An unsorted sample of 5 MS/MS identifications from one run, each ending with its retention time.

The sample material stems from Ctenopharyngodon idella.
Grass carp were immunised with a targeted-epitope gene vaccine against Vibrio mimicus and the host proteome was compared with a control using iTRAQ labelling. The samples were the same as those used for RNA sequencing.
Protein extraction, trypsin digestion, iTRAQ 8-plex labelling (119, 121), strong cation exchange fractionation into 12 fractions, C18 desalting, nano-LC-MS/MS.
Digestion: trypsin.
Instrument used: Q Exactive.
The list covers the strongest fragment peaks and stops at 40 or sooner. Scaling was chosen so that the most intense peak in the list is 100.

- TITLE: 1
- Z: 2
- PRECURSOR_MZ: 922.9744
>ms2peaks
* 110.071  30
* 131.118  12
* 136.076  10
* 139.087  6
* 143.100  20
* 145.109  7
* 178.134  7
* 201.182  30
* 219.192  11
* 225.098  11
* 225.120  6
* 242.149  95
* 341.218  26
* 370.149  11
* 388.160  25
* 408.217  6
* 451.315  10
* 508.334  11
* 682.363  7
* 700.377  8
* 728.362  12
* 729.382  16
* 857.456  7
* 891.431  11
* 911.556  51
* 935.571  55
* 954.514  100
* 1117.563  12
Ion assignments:
y1 +K[+304.2054]: 451.315
y2 +G: 508.334
y5 +GEY: 857.456
y6 +P: 954.514
y7 +Y: 1117.563
b2 +IQ: 242.149
b3 +V: 341.218
b6 +YSH: 728.362
b7 +Y: 891.431
b2-NH3: 225.120
a6: 700.377
internal SH: 225.098
internal YSH-H2O: 370.149
internal YSH: 388.160
imm H: 110.071
imm Y: 136.076
Candidate peptides:
* IQVYSHYPGEYGK[+304.2054] (prob. 99%)
Recorded at 14.7 min

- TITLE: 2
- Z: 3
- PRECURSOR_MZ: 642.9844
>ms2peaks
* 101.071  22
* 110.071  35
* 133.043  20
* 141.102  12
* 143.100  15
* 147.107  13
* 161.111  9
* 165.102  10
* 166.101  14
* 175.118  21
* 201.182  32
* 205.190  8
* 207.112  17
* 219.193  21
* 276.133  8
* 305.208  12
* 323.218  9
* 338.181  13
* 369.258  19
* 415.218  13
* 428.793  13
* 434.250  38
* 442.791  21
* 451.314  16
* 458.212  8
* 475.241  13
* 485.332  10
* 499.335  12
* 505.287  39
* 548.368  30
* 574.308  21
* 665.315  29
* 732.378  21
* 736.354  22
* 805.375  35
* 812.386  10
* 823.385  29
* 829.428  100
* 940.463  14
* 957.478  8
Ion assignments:
y1 +R: 175.118
y2 +Y: 338.181
y3 +H: 475.241
y6 +GSI: 732.378
y7 +P: 829.428
y7++: 415.218
y8 +Q: 957.478
b1 +[+304.2054]-E: 434.250
b2 +A: 505.287
b3 +C[+57.0215]: 665.315
b4 +A: 736.354
b5 +S: 823.385
y3-NH3: 458.212
y7-NH3: 812.386
y8-NH3: 940.463
b5-H2O: 805.375
internal FQ: 276.133
imm Q: 101.071
imm H: 110.071
imm C(cam): 133.043
cleaved tag: 305.208
Candidate peptides:
* [+304.2054]-EAC[+57.0215]ASFQPGSIHYR (prob. 99%)
Recorded at 18.9 min

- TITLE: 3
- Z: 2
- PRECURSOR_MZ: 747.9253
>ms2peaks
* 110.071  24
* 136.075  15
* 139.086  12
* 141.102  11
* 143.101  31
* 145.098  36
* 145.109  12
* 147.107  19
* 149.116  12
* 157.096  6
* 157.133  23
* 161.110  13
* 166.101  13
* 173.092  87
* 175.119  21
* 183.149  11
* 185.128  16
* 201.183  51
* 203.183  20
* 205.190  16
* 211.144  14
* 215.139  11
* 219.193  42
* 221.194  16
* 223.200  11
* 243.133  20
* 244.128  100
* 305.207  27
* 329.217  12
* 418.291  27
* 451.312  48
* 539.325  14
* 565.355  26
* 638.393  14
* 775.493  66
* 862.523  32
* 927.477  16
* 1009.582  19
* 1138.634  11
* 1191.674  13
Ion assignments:
y1 +K[+304.2054]: 451.312
y2 +N: 565.355
y4 +PL: 775.493
y5 +S: 862.523
y6 +F: 1009.582
y7 +E: 1138.634
b2 +TA: 173.092
b3 +A: 244.128
a2: 145.098
internal AL-CO: 157.133
internal PL-CO: 183.149
internal AL: 185.128
internal PL: 211.144
internal LE-CO: 215.139
internal LE: 243.133
Candidate peptides:
* TAALEFSPLNK[+304.2054] (prob. 99%)
Recorded at 36.5 min

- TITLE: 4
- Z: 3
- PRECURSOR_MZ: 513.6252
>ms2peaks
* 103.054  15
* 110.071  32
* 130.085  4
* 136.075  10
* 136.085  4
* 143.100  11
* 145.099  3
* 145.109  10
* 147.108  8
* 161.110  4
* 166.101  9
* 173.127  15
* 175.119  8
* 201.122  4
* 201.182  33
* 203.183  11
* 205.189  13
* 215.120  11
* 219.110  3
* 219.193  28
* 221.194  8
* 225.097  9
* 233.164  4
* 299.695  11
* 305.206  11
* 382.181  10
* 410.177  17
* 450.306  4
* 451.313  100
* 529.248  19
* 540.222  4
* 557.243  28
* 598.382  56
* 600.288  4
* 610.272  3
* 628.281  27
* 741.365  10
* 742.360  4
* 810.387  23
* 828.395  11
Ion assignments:
y1 +K[+304.2054]: 451.313
y2 +F: 598.382
y2++: 299.695
b4: 410.177
b5 +F: 557.243
b6 +A: 628.281
b7 +L: 741.365
b8 +S: 828.395
b5-NH3: 540.222
b6-H2O: 610.272
b8-H2O: 810.387
a4: 382.181
a5: 529.248
a6: 600.288
internal LS-CO: 173.127
internal LS: 201.122
internal FA: 219.110
internal SH: 225.097
imm H: 110.071
Candidate peptides:
* ANSHFALSLFK[+304.2054] (prob. 99%)
Recorded at 43.5 min

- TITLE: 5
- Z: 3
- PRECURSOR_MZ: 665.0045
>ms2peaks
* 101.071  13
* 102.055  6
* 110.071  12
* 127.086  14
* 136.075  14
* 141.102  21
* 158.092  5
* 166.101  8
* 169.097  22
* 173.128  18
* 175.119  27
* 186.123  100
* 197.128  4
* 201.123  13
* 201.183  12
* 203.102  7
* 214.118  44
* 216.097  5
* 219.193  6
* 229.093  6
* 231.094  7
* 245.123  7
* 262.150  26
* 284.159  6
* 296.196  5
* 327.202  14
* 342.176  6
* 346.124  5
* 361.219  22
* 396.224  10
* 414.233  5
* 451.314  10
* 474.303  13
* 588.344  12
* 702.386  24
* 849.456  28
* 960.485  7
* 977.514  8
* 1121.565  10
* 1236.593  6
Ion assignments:
y1 +R: 175.119
y2 +S: 262.150
y3 +V: 361.219
y4 +L: 474.303
y5 +N: 588.344
y6 +N: 702.386
y7 +F: 849.456
y8 +Q: 977.514
y10 +GS: 1121.565
y11 +D: 1236.593
b2 +NV: 214.118
b3 +L: 327.202
b4 +S: 414.233
y1-NH3: 158.092
y2-NH3: 245.123
y8-NH3: 960.485
b4-H2O: 396.224
a2: 186.123
internal LS-CO: 173.128
internal LS: 201.123
internal SQ: 216.097
internal NN: 229.093
internal NNL: 342.176
internal TED: 346.124
imm Q: 101.071
imm E: 102.055
Candidate peptides:
* NVLSLTEDGSQFNNLVSR (prob. 99%)
Recorded at 51.0 min